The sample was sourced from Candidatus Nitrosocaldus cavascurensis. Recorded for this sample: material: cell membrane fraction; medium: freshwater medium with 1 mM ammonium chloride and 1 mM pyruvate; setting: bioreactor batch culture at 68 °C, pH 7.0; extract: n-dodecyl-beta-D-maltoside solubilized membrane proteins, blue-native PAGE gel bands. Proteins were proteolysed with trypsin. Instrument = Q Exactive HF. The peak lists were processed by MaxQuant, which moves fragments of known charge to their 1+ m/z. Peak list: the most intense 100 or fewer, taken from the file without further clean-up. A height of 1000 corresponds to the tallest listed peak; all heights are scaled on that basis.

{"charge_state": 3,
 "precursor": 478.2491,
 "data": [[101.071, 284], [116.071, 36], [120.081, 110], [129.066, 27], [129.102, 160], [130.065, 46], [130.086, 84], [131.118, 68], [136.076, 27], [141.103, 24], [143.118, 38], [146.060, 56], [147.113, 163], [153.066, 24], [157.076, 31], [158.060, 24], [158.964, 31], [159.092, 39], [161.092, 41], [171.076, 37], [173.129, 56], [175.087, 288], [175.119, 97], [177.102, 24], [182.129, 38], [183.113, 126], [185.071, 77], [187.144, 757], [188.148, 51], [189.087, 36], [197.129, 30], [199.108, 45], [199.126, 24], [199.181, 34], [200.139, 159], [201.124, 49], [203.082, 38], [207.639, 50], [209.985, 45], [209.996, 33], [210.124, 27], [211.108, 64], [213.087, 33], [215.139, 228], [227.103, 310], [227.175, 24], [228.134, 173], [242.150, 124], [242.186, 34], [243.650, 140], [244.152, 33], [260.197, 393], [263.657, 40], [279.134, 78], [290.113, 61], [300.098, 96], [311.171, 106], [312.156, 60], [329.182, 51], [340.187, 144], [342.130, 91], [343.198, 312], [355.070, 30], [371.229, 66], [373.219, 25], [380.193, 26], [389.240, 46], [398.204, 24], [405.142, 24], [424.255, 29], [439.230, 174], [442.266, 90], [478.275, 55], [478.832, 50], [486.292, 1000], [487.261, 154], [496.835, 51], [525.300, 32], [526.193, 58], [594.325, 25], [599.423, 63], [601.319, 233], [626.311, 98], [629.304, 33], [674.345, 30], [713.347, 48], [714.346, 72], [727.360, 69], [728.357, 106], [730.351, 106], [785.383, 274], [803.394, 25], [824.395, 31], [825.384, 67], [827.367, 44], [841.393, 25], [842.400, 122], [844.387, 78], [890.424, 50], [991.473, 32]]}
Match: TLQVTSW[Oxidation]DPEIK
How sure: 0.90
Not ruled out: none close
Mods: oxidation on W7
Theoretical neutral mass: 1431.7246 Da
Precursor error: +0.6 ppm
Intensity explained: 65%
Bonds covered: 10 of 11
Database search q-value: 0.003
Source protein: Putative Surface associated S-layer protein (NCAV_0187, A0A2K5AP30)
Position in protein: 995-1006
Measured neutral mass: 1431.725 Da
Residues whose order the peaks leave open: T1-L2
Peak labels: imm(Q) 101.07, y1-H2O 129.10, y1-NH3 130.09, y1 147.11, imm(W) 159.09, internal TS-CO 161.09, internal TS-H2O 171.08, internal VT-CO 173.13, internal VT-H2O 183.11, a2 187.14, a2 iso1 188.15, internal TS 189.09, b2-H2O 197.13, internal PE-CO 199.11, internal QV-CO 200.14, internal VT 201.12, internal DP 213.09, b2 215.14, internal PE 227.10, internal QV 228.13, internal LQ 242.15, y2-H2O 242.19, y4^2+ 243.65, y4^2+ iso1 244.15, y2 260.20, internal SW[Oxidation] 290.11, internal QVT-H2O 311.17, internal QVT 329.18, internal PEI 340.19, internal DPE 342.13, b3 343.20, y3-H2O 371.23, y3 389.24, internal SW[Oxidation]D 405.14, b4-H2O 424.26, b4 442.27, y4 486.29, b5-H2O 525.30, y5 601.32, y6-H2O 785.38, y6 803.39, y7 890.42, y8 991.47